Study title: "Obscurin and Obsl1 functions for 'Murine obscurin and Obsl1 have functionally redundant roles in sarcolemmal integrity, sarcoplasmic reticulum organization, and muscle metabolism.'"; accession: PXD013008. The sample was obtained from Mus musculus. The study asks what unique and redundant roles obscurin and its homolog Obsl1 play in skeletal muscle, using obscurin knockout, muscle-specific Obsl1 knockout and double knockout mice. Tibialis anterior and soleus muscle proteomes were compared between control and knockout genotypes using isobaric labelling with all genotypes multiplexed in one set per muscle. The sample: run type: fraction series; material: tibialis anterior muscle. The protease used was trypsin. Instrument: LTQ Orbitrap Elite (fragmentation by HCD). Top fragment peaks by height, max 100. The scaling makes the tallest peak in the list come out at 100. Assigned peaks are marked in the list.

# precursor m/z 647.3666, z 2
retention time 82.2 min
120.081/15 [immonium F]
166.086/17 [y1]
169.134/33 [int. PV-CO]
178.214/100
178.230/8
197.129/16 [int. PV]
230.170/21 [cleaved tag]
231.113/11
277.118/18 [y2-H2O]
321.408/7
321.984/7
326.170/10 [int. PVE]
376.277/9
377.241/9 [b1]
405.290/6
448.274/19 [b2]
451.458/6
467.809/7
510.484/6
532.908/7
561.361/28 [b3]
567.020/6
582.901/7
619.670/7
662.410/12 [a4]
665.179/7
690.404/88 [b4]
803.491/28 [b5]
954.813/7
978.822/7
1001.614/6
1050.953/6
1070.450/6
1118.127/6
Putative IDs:
- [+229.1629]-FALEIPVEF | 99%
Modified residues: a TMT 6/10/11-plex tag on the N-terminus
Calculated mass: 1292.7219 Da
Precursor neutral mass: 1292.719 Da
Specificity: one end was not made by the enzyme
Order not fixed by the main ion series: P6-E8